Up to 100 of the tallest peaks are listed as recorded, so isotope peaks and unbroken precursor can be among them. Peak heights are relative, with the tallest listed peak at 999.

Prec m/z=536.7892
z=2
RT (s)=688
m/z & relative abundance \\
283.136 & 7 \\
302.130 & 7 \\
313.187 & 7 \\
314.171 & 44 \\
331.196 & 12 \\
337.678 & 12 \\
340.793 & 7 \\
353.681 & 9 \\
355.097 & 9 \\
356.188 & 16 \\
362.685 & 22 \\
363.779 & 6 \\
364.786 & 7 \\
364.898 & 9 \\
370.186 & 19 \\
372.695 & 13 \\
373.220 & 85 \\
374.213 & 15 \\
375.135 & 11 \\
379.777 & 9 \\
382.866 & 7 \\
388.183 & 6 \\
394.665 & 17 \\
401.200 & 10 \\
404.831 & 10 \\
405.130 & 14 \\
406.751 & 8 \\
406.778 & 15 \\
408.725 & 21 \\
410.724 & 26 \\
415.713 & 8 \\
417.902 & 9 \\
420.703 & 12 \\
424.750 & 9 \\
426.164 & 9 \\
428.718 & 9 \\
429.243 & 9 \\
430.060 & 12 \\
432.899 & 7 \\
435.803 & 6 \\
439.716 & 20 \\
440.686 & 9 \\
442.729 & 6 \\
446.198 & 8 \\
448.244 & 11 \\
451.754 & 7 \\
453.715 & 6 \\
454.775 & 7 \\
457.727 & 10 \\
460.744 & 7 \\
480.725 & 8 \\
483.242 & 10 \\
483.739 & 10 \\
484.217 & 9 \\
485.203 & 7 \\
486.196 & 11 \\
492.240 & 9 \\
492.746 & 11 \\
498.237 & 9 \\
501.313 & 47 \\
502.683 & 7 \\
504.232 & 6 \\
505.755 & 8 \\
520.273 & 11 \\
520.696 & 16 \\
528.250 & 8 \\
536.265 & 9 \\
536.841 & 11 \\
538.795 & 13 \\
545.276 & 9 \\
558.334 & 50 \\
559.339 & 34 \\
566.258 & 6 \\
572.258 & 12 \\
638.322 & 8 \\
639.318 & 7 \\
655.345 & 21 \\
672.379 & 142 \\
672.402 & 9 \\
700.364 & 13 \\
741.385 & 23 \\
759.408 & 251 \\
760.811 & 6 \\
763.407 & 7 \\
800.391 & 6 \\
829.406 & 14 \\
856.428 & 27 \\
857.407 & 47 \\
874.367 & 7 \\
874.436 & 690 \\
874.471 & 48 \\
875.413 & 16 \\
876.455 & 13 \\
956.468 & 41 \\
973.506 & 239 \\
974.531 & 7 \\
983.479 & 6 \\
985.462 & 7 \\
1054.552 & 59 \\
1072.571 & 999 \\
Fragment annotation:
| m/z | ion |
|---|---|
| 373.22 | y3 +PTR |
| 501.31 | y4 +K |
| 558.33 | y5 +G |
| 672.38 | y6 +N |
| 759.41 | y7 +S |
| 874.44 | y8 +D |
| 973.51 | y9 +V |
| 314.17 | b3 +VVD |
| 401.20 | b4 +S |
| 700.36 | b7 +NGK |
| 356.19 | y3-NH3 |
| 655.35 | y6-NH3 |
| 856.43 | y8-H2O |
| 857.41 | y8-NH3 |
| 428.72 | y8-H2O(2+) |
| 1072.57 | parent |
| 559.34 | y5 isotope |
Ranked matches:
1. VVDSNGKPTR: secure
PTMs: none
Error: -3.2 ppm
Share of listed intensity explained: 74%
Backbone bonds with an ion: 7 of 9
Protein: Large ribosomal subunit protein uL24 (rplX, B8H4E5)
Species: Caulobacter vibrioides
Observed mass: 1071.564 Da
Stretches of unproven order: P8-R10

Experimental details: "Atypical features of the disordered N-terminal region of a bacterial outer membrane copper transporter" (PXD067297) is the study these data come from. Material from Caulobacter vibrioides NA1000 was analysed. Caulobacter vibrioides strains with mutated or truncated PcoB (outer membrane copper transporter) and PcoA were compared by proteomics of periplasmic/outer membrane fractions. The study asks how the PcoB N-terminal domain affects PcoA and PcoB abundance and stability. Sample details: strain: NA1000; medium: PYE. Proteolysis: trypsin. Mass spectrometer: timsTOF Pro.